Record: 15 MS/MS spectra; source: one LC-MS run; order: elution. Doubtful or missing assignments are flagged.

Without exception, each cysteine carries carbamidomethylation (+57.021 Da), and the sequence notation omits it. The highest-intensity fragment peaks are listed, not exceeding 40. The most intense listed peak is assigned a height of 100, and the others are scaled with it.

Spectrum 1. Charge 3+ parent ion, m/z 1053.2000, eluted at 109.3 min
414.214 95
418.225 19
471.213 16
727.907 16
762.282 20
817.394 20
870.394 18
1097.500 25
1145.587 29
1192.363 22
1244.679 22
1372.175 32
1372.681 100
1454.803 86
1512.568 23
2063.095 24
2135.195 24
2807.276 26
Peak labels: {"y24(2+) isotope": 1372.681, "b3": 414.214, "y13": 1454.803, "y24(2+)": 1372.175, "y10": 1145.587, "b9": 1097.500, "y11": 1244.679, "y13(2+)": 727.907}
Peptide call: IYHPNVDEEGKFCLPIVTAENWKPATK picked at isotope +1 (prob. 45%); alternatively IYHPN(+0.98)VDEEGKFCLPIVTAENWKPATK (prob. 15%)

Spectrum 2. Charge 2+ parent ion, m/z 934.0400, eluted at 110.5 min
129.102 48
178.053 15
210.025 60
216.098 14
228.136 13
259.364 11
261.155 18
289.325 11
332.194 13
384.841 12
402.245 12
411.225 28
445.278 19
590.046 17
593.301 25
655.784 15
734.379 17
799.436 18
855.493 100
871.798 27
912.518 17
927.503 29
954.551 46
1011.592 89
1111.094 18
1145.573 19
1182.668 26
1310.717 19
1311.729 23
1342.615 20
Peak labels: {"y8": 855.493, "b9": 1011.592, "y1-H2O": 129.102, "y9": 954.551, "internal-PALE": 411.225, "y11": 1182.668, "y12 isotope": 1311.729, "y4": 445.278, "y12": 1310.717, "y2": 261.155, "b7": 799.436, "b8": 912.518, "internal-SQ": 216.098, "internal-QV": 228.136, "y3": 332.194}
Peptide call: KISQVQDIVPALELANK picked at isotope +1 (prob. 99%)

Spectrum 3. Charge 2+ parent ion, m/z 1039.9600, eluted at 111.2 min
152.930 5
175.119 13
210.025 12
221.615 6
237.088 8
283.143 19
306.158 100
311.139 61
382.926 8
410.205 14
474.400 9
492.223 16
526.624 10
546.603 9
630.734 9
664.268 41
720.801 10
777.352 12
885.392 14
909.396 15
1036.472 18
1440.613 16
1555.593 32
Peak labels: {"y2": 306.158, "b2": 311.139, "y6": 664.268, "y13": 1555.593, "a2": 283.143, "y9": 1036.472, "y12": 1440.613, "y4": 492.223, "b7-H2O": 909.396, "b3": 410.205, "y1": 175.119, "y7": 777.352, "y12(2+)": 720.801}
Peptide call: YFVLDECDKMIGDADMR picked at isotope +1 (prob. 99%)

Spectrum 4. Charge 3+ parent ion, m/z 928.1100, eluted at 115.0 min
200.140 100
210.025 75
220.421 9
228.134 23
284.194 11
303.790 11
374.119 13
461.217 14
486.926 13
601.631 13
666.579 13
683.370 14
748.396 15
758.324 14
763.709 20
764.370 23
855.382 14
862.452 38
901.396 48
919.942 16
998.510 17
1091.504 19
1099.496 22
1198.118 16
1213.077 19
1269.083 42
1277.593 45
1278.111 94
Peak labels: {"a2": 200.140, "y23(2+)": 1277.593, "y23-NH3(2+)": 1269.083, "y16(2+)": 862.452, "b2": 228.134, "y22(2+)": 1213.077, "y10": 998.510, "y17(2+)": 919.942, "internal-EED": 374.119}
Peptide call: NIEEDLNDDGLRDHFSSFGTITSAK picked at isotope +1 (prob. 60%)

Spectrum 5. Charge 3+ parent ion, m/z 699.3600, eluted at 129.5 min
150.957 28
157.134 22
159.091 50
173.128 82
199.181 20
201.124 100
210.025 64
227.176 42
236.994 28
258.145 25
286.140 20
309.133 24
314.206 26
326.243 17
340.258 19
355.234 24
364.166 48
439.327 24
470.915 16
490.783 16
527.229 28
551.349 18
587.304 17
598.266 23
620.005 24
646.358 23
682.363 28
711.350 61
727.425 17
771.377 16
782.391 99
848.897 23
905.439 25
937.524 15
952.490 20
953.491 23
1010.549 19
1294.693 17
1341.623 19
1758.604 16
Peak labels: {"b2": 201.124, "y7": 782.391, "a2": 173.128, "y6": 711.350, "y3": 364.166, "internal-LI": 227.176, "y4": 527.229, "b3": 314.206, "internal-GIAL": 355.234, "y9 isotope": 953.491, "y5": 598.266, "internal-PTS": 286.140, "internal-LI-CO": 199.181, "y9": 952.490, "y13": 1341.623, "internal-VLI": 326.243}
Peptide call: TVLIEPTSGNMGIALAYCGK picked at isotope +1 (prob. 90%)

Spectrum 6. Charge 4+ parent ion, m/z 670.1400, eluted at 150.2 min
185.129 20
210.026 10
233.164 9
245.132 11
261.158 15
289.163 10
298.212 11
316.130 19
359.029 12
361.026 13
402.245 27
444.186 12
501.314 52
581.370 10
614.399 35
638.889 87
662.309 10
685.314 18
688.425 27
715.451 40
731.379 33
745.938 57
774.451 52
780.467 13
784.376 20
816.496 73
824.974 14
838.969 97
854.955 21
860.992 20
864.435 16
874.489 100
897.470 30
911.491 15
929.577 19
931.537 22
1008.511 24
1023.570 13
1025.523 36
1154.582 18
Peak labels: {"b16(2+)": 874.489, "b15(2+)": 838.969, "b11(2+)": 638.889, "y7": 816.496, "b13(2+)": 745.938, "b14(2+)": 774.451, "y4": 501.314, "y6": 715.451, "y5": 614.399, "b12(2+)": 688.425, "y3": 402.245, "internal-IA": 185.129, "y8": 929.577, "b19-NH3(2+)": 1023.570, "internal-IIA": 298.212, "y2": 289.163}
Peptide call: LRRPLVIIAEDVDGEALTTLVLNR picked at isotope +1 (prob. 99%)

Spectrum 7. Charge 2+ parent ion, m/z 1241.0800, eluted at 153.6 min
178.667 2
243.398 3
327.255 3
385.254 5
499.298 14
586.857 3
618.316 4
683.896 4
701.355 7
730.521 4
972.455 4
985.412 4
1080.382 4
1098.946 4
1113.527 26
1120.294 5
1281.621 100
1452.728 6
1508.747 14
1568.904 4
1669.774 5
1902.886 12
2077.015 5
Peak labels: {"y11": 1281.621, "y9": 1113.527, "y4": 499.298, "y14": 1508.747, "y17": 1902.886, "y6": 701.355, "y3": 385.254}
Peptide call: ITSFESFCGGLPAPEWSDNPLR picked at isotope +1 (prob. 90%)

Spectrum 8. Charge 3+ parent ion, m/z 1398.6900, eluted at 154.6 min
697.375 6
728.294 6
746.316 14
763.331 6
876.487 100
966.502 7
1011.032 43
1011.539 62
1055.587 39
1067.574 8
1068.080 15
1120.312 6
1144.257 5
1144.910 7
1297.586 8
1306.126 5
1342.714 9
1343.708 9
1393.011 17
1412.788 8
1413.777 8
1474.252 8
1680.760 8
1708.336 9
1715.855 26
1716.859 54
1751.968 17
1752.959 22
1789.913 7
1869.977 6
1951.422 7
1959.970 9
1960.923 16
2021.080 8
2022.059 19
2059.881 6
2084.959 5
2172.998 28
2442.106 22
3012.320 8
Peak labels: {"y16(2+)": 876.487, "y19(2+) isotope": 1011.539, "y19(2+)": 1011.032, "y9": 1055.587, "b19": 2172.998, "y30(2+)": 1715.855, "y16 isotope": 1752.959, "b22": 2442.106, "y16": 1751.968, "y20(2+) isotope": 1068.080, "b8-NH3": 746.316, "y24(2+)": 1342.714, "y20(2+)": 1067.574, "y19": 2021.080, "y13": 1412.788, "b18": 2059.881, "b8": 763.331}
Peptide call: SNTGGQAFPQCVFDHWQVLPGDPLEAGTKPNQIVLDTR picked at isotope +1 (prob. 60%)

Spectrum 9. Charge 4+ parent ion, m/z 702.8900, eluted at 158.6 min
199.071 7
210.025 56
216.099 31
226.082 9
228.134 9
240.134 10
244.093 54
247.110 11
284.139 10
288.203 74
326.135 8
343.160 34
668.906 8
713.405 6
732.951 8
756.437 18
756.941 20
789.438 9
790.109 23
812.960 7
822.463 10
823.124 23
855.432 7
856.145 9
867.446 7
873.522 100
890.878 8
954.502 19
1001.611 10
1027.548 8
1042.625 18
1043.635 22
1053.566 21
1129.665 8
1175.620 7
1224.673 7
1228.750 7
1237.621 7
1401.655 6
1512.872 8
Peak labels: {"y7": 873.522, "y2": 288.203, "b2": 244.093, "b3": 343.160, "a2": 216.099, "y12(2+) isotope": 756.941, "y12(2+)": 756.437, "internal-PW": 284.139, "y8": 1001.611, "y21(3+)": 822.463, "internal-VQ": 228.134, "b2-H2O": 226.082, "y20(3+)": 789.438, "y9": 1129.665, "b3-NH3": 326.135, "y10": 1228.750, "y21-NH3(2+)": 1224.673}
Peptide call: NEVVGEGTHFLIPWVQKPIIFDIR picked at isotope +1 (prob. 90%)

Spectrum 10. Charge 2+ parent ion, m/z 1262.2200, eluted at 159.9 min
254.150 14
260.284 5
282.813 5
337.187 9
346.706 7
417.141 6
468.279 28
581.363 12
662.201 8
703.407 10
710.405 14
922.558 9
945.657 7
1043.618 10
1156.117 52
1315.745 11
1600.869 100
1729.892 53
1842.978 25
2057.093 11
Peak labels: {"y17": 1600.869, "y18": 1729.892, "internal-PGVTL": 468.279, "y19": 1842.978, "internal-VPG": 254.150, "internal-PGVTLI": 581.363, "y14": 1315.745, "y21": 2057.093, "y7": 703.407, "y11": 1043.618, "b9": 922.558}
Peptide call: LVPGVTLIEPTSGNTGIGLSLASAVR picked at isotope +1 (prob. 90%)

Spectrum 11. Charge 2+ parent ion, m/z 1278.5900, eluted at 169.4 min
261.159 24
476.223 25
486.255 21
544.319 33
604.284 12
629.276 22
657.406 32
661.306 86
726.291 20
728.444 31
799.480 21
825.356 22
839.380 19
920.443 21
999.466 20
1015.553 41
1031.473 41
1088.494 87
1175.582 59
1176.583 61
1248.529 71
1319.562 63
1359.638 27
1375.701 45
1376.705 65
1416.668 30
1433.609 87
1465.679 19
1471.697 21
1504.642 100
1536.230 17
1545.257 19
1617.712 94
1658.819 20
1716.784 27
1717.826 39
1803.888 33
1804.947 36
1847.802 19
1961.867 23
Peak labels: {"y13": 1504.642, "y14": 1617.712, "y9": 1088.494, "y12": 1433.609, "y5": 661.306, "y10": 1248.529, "y11": 1319.562, "y8": 1031.473, "y15": 1716.784, "y3": 476.223, "b2": 261.159, "y18": 1961.867, "b9-H2O": 920.443, "b8": 839.380, "y4": 604.284}
Peptide call: IFADFGGMVLANACGPCIGQWDR picked at isotope +1 (prob. 99%)

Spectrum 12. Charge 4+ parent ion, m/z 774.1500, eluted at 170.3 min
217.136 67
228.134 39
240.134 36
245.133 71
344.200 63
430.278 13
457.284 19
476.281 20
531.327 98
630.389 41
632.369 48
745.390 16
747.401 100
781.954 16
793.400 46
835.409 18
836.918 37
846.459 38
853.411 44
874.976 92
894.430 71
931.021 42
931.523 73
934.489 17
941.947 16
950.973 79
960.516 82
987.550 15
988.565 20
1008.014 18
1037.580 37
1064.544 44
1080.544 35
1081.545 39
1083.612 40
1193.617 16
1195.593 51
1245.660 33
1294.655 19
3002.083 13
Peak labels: {"y5": 531.327, "y18(2+)": 950.973, "y17(2+)": 894.430, "y11": 1195.593, "y15(2+)": 793.400, "y20(2+)": 1064.544, "b7": 853.411, "y6": 630.389, "internal-IN": 228.134, "b9 isotope": 1081.545, "y8": 846.459, "y16(2+)": 836.918, "b2-H2O": 240.134, "b9": 1080.544, "y12": 1294.655, "b7-H2O": 835.409, "b10": 1193.617, "y4": 430.278}
Peptide call: EKYN(+0.98)GFLINLIDSPGHVDFSSEVTAALR (prob. 90%)

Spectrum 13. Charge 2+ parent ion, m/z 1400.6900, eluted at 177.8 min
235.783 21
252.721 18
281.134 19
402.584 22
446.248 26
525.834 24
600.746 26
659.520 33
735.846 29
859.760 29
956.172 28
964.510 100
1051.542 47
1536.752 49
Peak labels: {"y9": 964.510, "y15": 1536.752, "y10": 1051.542}
Peptide call: VGAGIDDLDFFIGDEALSPAATNYTVK picked at isotope +1 (prob. 60%)

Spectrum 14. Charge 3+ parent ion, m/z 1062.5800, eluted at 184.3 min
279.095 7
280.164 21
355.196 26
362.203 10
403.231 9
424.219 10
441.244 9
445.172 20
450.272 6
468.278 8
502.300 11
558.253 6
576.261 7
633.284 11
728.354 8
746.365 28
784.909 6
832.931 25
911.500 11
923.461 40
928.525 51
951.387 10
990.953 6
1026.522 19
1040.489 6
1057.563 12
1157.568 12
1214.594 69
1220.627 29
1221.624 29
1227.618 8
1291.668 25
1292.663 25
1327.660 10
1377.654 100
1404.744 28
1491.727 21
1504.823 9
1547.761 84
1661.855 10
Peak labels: {"y9": 928.525, "y11": 1220.627, "y11 isotope": 1221.624, "y13": 1404.744, "y12 isotope": 1292.663, "b15-NH3(2+)": 832.931, "y12": 1291.668, "y10": 1057.563, "y9-NH3": 911.500, "b4-NH3": 424.219, "y4": 362.203, "b4": 441.244, "b14(2+)": 784.909}
Peptide call: QLQAIVDKGVSWENIVIAYEPVWAIGTGK picked at isotope +1 (prob. 85%)

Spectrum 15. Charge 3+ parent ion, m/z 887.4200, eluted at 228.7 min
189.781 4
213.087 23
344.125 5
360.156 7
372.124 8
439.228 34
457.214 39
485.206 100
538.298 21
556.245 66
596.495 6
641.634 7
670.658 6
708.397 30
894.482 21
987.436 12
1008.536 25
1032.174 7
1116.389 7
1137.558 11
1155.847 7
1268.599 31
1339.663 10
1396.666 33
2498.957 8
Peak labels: {"y3": 439.228, "y12": 1396.666, "y10": 1268.599, "y6": 708.397, "y8": 1008.536, "internal-PD": 213.087, "y7": 894.482, "y4": 538.298, "y17(2+)": 987.436, "y9": 1137.558, "y11": 1339.663, "internal-PDF": 360.156}
Peptide call: CDLIAIPDFSMGAMENWGLVTYR picked at isotope +1 (prob. 90%)

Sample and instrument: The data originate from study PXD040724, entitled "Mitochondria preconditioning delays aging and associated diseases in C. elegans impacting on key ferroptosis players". Sample species: Caenorhabditis elegans. The study asks whether mild iron depletion, through frataxin silencing or the iron chelator bipyridine, protects C. elegans against hypoxia-, age- and proteotoxicity-induced neuromuscular decline, possibly by counteracting ferroptosis. Proteomics of worm lysates was used to examine the mechanism. Sample details: material: whole worms; extract: tryptic digest of worm lysate. Enzymatic digestion was performed using trypsin. Instrument for these spectra: Q Exactive.